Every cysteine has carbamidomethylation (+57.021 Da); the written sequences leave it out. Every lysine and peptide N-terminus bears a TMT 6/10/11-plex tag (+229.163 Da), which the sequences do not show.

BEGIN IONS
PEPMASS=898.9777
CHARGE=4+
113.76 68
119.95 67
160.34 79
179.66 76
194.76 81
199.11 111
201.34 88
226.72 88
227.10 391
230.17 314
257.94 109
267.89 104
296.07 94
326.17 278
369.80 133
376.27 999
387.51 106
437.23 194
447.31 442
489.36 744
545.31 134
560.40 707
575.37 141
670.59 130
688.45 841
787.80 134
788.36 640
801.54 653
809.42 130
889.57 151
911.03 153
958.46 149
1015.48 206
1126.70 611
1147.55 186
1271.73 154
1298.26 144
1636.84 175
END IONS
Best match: LSDSTTGADSLLDISSEADQQDLLSLLQAK [60%]
Neutral mass: 3591.882 Da
Interpreted peaks: 376.27: y1; 447.31: y2; 575.37: y3; 688.45: y4; 801.54: y5; 545.31: b3; 230.17: whole tag

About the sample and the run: The sample was sourced from Homo sapiens. Experimental condition: strain: hiPSC-derived retinal pigment epithelium (from IMR-90 fibroblast iPSCs); material: cells. The proteins underwent trypsin digestion. Spectra from Q Exactive. Note that fragments of known charge are reported as if singly charged.